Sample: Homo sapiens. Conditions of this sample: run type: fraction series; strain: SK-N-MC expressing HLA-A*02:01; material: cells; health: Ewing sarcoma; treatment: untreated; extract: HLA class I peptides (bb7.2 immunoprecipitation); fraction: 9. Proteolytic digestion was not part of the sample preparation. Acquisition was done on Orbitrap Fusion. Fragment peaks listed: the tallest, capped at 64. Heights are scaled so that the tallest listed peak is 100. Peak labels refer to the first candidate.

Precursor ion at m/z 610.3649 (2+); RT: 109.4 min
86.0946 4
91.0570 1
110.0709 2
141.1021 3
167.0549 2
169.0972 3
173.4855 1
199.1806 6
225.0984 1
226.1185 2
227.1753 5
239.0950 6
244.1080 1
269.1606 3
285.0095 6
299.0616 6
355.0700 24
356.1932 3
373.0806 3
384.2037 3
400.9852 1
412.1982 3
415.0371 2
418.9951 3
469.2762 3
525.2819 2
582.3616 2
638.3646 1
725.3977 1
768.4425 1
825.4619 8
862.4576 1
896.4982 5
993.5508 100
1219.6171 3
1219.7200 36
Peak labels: 269.1606 = y2, 356.1932 = y3, 469.2762 = y4, 582.3616 = y5, 768.4425 = y6, 825.4619 = y7, 896.4982 = y8, 993.5508 = y9, 227.1753 = b2, 638.3646 = b6, 199.1806 = a2, 1219.7200 = precursor, 141.1021 = int. PA-28, 169.0972 = int. PA, 225.0984 = int. SH, 226.1185 = int. PAG, 244.1080 = int. GW, 412.1982 = int. PAGW, 525.2819 = int. PAGWI, 86.0946 = imm L/I, 110.0709 = imm H
Candidate: LLPAGWILSHL
How sure: 0.99
Theoretical neutral mass: 1218.7125 Da
Error: +2.3 ppm
Explained intensity: 76%
Source protein: Cytochrome c oxidase subunit 8A, mitochondrial (COX8A, P10176)
Position in protein: 52-62
Taxon: Homo sapiens